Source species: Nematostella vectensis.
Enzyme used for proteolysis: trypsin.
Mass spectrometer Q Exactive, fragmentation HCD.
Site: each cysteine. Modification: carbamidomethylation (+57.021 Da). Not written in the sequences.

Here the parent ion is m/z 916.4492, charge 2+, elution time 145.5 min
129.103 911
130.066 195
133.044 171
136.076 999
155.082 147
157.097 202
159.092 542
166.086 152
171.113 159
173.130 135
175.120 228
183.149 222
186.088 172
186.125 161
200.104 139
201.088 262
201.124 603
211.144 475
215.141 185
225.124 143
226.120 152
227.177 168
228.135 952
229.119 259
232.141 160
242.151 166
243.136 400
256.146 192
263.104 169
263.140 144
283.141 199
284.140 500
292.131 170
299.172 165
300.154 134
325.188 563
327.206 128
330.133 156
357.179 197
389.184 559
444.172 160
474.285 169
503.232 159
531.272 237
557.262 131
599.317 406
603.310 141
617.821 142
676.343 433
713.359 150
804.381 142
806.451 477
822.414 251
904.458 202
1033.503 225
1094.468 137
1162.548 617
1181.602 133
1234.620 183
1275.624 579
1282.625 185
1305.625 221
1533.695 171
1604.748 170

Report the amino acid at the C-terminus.
Arginine (R).

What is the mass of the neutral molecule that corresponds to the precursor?
Subtract 1.00728 from the m/z and multiply the result by 2: 1830.884 Da.

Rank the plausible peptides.
LNAEEIEEEVSDLWR
P(correct): 99%

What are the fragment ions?
mz,ion
159.092,immonium W
175.120,y1
228.135,b2
299.172,b3
330.133,internal-AEE
444.172,internal-NAEE
474.285,y3
557.262,b5
676.343,y5
904.458,y7
1033.503,y8
1162.548,y9
1275.624,y10
1533.695,y12
1604.748,y13

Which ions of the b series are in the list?
b2, b3 and b5.

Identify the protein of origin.
Dynein heavy chain (NEMVEDRAFT_v1g79732, A7RG12), residues 936 to 950.

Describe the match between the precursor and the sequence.
+11.1 ppm, based on a calculated m/z of 916.4391.